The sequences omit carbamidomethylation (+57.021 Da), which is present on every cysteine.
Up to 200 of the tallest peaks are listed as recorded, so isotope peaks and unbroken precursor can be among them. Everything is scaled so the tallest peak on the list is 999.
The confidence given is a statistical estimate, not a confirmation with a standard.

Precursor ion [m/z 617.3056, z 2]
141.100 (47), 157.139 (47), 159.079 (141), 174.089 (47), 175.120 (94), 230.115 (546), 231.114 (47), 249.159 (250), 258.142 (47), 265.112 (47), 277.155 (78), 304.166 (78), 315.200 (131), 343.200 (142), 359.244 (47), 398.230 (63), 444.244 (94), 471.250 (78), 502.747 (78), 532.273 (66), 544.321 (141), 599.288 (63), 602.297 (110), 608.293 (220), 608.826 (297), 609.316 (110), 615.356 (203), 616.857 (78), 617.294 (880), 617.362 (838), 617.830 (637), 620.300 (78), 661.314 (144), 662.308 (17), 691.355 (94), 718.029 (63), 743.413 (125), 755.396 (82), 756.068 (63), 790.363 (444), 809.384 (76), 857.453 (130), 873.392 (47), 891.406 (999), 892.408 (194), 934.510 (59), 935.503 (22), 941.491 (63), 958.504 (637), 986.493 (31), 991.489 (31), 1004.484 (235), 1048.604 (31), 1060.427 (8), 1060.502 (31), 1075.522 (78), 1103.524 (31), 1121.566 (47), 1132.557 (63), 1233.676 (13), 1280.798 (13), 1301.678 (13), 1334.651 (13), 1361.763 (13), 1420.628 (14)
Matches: {"TGAITEEEVER": 0.90}
Molecular formula: C50H84N14O22 | Monoisotopic mass: 1232.5885 Da | Matched intensity: 38% | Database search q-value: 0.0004 | Measured neutral mass: 1232.597 Da | Stretches of unproven order: E8-V9
Matched peaks:
891.406: y7
230.115: b3
790.363: y6
1004.484: y8
608.293: precursor-18^2+
892.408: y7 isotope
661.314: y5
343.200: b4
159.079: b2
175.120: y1
444.244: b5
1075.522: y9
304.166: y2
502.747: y8^2+
532.273: y4
1132.557: y10
873.392: y7-18
986.493: y8-18
Probably co-isolated: IYTNQANAAIR/2 at m/z 617.83, with b2 277.155, y3 359.244, y5 544.321, y6 615.356, y7 743.413, y9 958.504

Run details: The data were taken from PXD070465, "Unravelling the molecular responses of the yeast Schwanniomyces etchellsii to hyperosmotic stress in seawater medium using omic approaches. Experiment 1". Experimental condition: organism: Schwanniomyces etchellsii; strain: CECT 11406; material: yeast cells. Proteins were proteolysed with trypsin. Data acquired on TripleTOF 6600+.